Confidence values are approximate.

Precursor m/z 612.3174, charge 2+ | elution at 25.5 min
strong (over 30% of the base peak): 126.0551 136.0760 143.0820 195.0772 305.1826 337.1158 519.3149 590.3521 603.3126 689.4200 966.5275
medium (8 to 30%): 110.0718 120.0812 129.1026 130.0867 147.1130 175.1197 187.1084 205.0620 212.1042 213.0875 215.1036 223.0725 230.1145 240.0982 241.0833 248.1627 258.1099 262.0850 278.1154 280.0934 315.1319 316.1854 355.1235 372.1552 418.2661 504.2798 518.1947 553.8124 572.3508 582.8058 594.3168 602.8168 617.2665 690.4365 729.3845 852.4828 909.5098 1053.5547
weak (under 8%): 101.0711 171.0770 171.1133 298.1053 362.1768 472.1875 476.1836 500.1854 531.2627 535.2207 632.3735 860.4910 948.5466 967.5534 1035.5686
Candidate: (ac)-QSGGYVATIGTK
Estimated probability: 99%
Chemical formula: C53H86N14O19
Precursor error: +0.7 ppm
Bond coverage: 11 of 11
Protein match: Regucalcin (RGN, Q15493)
Organism: Homo sapiens
Neutral mass: 1222.620 Da
Residues the ladder does not order: none
Matched peaks: y1 at 147.1130 | y2 at 248.1627 | y3 at 305.1826 | y4 at 418.2661 | y5 at 519.3149 | y6 at 590.3521 | y7 at 689.4200 | y8 at 852.4828 | y9 at 909.5098 | y10 at 966.5275 | y11 at 1053.5547 | b1 at 171.0770 | b2 at 258.1099 | b3 at 315.1319 | b4 at 372.1552 | b5 at 535.2207 | y1-H2O at 129.1026 | y1-NH3 at 130.0867 | b2-H2O at 240.0982 | b2-NH3 at 241.0833 | b3-NH3 at 298.1053 | b4-NH3 at 355.1235 | b5-NH3 at 518.1947 | b6-NH3 at 617.2665 | a1 at 143.0820 | a2 at 230.1145 | p-H2O++ at 603.3126 | int VA at 171.1133 | int GGY at 278.1154 | Imm-Q at 101.0711 | Imm-Y at 136.0760

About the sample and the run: Species sampled: Homo sapiens. The proteins were cleaved with trypsin. Fragmentation mode: HCD.